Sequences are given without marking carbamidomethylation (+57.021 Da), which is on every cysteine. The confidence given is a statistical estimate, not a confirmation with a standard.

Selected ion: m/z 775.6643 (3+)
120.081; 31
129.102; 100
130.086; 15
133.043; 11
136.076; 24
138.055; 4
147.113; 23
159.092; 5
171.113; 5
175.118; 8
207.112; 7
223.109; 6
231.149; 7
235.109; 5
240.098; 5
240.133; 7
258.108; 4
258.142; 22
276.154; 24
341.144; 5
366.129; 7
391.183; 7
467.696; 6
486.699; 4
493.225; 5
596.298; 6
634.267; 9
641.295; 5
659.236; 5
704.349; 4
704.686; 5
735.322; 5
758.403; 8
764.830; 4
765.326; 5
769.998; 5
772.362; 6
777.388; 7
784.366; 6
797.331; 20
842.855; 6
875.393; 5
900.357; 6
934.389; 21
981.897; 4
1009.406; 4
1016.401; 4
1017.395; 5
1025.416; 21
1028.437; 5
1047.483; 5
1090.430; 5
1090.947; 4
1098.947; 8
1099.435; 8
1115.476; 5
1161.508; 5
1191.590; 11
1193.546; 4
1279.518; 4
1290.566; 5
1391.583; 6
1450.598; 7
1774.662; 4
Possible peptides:
1. KFSYDSFCENLHYNEDEK, probability 99%
PTMs: only the fixed ones
Formula: C102H141N25O36S
Monoisotopic mass: 2323.9692 Da
Backbone bonds with an ion: 14 of 17
Source protein: MACPF domain-containing protein (A0A8C4EN75)
Protein positions: 150-167
Protein's organism: Dicentrarchus labrax
Precursor neutral mass: 2323.971 Da
Residues the ladder does not order: F2-S3, S6-F7, N14-E15
Explained peaks: {"147.11": "y1", "276.15": "y2", "391.18": "y3", "634.27": "y5", "797.33": "y6", "934.39": "y7", "467.70": "y7^2", "1047.48": "y8", "1161.51": "y9", "1290.57": "y10", "1450.60": "y11", "842.86": "y13^2", "900.36": "y14^2", "981.90": "y15^2", "1098.95": "y17^2", "641.30": "b5", "875.39": "b7", "1391.58": "b11", "764.83": "b12^2", "1025.42": "b16^2", "129.10": "y1-H2O", "130.09": "y1-NH3", "258.14": "y2-H2O", "1090.43": "y17-NH3^2", "1017.40": "b8-H2O", "1016.40": "b16-H2O^2", "770.00": "p-NH3^3", "207.11": "int(FS-CO)", "235.11": "int(FS)", "366.13": "int(SYD)", "120.08": "immonium F", "133.04": "immonium C(cam)", "136.08": "immonium Y", "765.33": "b12^2+i"}

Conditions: Material from Dicentrarchus labrax was analysed. Sample details: material: blood serum. Peptides were generated by digestion with trypsin. Note that the instrument was Orbitrap Exploris 480.